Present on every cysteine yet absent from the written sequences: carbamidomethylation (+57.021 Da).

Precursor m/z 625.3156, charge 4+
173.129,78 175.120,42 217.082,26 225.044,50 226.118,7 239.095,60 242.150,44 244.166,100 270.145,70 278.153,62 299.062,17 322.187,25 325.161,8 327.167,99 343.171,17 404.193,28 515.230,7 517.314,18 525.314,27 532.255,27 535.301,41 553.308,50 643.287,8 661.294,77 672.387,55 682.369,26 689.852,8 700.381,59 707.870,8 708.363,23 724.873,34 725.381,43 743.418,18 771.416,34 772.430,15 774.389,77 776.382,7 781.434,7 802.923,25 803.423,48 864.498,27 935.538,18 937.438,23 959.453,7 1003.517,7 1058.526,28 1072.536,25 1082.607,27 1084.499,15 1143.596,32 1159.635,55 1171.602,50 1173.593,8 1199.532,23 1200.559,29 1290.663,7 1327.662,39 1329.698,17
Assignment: EGRPLFAASEIKDFYLEQCPK, probability 99%
Mods: only the fixed ones
Theoretical neutral mass: 2497.2311 Da
Precursor error: +0.9 ppm
Residues whose order the peaks leave open: E1-R3, P4-L5, A8-E10, P20-K21
Fragment assignments: y2+ (244.166) | b3-H2O+ (325.161) | b3+ (343.171) | y3+ (404.193) | y4-NH3+ (515.230) | a5+ (525.314) | y4+ (532.255) | b5-H2O+ (535.301) | b5+ (553.308) | y5-H2O+ (643.287) | y5+ (661.294) | b6-H2O+ (682.369) | b6+ (700.381) | b13++ (707.870) | a7+ (743.418) | b7+ (771.416) | y6+ (774.389) | y12-H2O++ (776.382) | y7+ (937.438) | b10+ (1058.526) | y8+ (1084.499) | b11+ (1171.602) | y9+ (1199.532)

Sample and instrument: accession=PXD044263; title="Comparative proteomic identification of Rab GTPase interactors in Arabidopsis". The sample was taken from Arabidopsis thaliana. Proteins were proteolysed with trypsin. Instrument for these spectra: Q Exactive.